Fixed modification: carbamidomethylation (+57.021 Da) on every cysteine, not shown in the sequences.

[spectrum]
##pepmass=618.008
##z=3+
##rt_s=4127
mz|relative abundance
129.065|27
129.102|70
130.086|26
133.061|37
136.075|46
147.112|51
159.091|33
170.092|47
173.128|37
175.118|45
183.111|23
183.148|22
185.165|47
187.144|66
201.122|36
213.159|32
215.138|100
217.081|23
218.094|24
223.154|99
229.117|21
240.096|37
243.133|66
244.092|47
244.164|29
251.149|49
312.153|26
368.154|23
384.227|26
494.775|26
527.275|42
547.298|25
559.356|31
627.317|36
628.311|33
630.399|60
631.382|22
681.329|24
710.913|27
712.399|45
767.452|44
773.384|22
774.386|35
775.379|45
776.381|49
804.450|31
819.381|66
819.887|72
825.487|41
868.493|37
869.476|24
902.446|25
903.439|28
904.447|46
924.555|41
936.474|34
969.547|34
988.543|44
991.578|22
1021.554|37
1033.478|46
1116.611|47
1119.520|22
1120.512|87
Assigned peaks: 175.12 = y1, 559.36 = y5, 630.40 = y6, 767.45 = y7, 384.23 = y7^2, 868.49 = y8, 969.55 = y9, 1116.61 = y10, 251.15 = b2, 223.15 = a2
ID: HIDVATVFTTHATLLGR
Confidence in the match: 99%
PTMs: none
Calculated monoisotopic mass: 1851.0003 Da
Matched intensity: 18%
Backbone bonds with an ion: 8 of 16
Observed mass: 1851.002 Da

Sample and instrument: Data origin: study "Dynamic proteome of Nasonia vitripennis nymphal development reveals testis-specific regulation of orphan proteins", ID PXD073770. Sample organism: Nasonia vitripennis. Digestion protease: trypsin. Mass spectrometer: Q Exactive HF.